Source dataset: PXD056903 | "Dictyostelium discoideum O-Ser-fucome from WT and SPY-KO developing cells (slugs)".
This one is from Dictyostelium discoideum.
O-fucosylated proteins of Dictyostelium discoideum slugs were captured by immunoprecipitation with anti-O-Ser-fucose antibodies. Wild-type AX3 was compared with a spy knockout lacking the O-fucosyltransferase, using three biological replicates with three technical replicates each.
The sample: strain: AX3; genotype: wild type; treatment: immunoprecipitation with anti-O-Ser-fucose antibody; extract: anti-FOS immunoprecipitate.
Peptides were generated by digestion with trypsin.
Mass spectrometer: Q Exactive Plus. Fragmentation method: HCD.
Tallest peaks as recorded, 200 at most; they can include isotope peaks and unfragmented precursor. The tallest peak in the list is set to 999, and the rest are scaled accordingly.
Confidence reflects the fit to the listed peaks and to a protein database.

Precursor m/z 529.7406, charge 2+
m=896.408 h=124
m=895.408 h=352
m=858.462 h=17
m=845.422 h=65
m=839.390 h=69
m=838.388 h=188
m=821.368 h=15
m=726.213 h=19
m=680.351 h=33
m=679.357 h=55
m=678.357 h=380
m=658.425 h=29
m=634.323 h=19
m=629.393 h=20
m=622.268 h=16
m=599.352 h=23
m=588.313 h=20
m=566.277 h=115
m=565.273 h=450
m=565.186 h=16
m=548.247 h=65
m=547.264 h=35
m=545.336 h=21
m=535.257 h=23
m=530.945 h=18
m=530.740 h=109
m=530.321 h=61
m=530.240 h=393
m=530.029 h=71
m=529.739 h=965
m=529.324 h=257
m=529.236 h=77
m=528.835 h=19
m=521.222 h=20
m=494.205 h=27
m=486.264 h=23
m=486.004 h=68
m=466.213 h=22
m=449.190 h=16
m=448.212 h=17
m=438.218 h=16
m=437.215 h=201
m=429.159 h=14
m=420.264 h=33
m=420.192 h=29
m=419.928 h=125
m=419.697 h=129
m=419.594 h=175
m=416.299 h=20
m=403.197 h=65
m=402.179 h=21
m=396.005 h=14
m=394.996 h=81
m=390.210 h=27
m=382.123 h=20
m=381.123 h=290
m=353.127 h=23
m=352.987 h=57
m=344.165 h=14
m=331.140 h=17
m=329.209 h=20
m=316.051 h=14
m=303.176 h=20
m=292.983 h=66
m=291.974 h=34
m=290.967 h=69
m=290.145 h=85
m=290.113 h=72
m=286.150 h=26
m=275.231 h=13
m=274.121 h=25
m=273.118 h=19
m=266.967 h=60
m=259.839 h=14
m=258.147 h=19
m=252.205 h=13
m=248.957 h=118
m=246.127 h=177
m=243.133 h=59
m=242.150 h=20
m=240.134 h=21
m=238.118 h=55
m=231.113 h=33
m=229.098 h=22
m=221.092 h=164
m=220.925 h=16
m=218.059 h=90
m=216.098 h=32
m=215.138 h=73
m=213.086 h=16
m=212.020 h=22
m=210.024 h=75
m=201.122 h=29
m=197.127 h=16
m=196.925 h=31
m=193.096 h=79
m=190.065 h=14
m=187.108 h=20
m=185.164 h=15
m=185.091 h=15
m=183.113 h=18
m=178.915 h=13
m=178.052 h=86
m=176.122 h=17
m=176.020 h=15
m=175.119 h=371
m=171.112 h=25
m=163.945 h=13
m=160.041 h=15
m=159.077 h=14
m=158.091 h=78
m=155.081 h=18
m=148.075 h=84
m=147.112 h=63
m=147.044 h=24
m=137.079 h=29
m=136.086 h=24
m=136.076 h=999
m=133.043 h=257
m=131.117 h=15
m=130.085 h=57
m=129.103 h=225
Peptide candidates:
1. YGC[+57.0215]IQFDR [99%]
Molecular formula: C46H67N13O14S
Intensity explained: 66%
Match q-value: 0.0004
Species: Dictyostelium discoideum
Observed mass: 1057.467 Da
Order taken from the database: none
Peak annotations: 175.119 y1; 290.145 y2; 437.215 y3; 565.273 y4; 678.357 y5; 838.388 y6; 419.697 y6(2+); 895.408 y7; 448.212 y7(2+); 221.092 b2; 381.123 b3; 494.205 b4; 622.268 b5; 158.091 y1-NH3; 273.118 y2-NH3; 420.192 y3-NH3; 547.264 y4-H2O; 548.247 y4-NH3; 821.368 y6-NH3; 193.096 a2; 353.127 a3; 466.213 a4; 521.222 p-NH3(2+); 529.739 p(2+); 190.065 internal GC[+57.0215]-CO; 218.059 internal GC[+57.0215]; 242.150 internal IQ; 246.127 internal C[+57.0215]I-CO; 274.121 internal C[+57.0215]I; 402.179 internal C[+57.0215]IQ; 133.043 imm C(cam); 136.076 imm Y; 137.079 imm Y 13C; 176.122 y1 13C; 382.123 b3 13C; 438.218 y3 13C; 530.240 p(2+) 13C; 530.740 p(2+) 13C2; 566.277 y4 13C; 679.357 y5 13C; 839.390 y6 13C; 896.408 y7 13C